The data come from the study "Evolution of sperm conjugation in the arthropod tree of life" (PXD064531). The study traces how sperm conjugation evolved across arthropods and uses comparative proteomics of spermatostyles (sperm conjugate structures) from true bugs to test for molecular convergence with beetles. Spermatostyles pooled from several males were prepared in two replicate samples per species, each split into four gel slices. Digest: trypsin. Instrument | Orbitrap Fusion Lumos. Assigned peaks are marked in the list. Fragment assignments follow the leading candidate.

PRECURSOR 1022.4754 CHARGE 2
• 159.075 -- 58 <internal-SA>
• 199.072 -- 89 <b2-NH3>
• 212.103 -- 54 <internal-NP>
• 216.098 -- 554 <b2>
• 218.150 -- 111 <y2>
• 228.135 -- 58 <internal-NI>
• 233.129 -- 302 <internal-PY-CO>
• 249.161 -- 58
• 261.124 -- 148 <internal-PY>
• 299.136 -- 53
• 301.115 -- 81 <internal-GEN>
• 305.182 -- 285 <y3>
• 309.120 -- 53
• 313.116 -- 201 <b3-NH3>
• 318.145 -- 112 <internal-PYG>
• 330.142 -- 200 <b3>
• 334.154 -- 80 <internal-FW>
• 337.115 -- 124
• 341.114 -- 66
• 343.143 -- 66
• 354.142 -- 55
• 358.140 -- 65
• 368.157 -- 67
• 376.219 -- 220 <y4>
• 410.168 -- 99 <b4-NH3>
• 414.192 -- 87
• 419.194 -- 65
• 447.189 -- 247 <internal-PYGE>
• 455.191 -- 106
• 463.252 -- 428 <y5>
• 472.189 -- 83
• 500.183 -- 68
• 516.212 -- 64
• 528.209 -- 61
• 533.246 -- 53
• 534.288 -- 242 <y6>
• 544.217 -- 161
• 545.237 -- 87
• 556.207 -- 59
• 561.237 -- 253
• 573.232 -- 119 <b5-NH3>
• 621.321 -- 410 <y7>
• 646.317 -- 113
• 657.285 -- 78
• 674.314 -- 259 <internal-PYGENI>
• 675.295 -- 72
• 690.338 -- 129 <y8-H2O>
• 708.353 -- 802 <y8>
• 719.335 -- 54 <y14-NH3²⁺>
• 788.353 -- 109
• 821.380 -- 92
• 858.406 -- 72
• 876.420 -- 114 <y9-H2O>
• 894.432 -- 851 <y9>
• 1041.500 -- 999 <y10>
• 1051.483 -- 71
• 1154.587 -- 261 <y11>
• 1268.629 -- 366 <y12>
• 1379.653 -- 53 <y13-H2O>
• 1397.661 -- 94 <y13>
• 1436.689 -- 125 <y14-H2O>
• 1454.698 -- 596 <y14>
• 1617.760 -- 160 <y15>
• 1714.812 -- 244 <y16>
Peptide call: TNNPYGENIFWSSASASAK
Probability correct: 0.99
Mods: none; Molecular formula: C90H130N24O31; Theoretical neutral mass: 2042.9334 Da; Intensity explained: 80%; Bond coverage: 16 of 18; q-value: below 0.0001; Residues the ladder does not order: T1-N2, A18-K19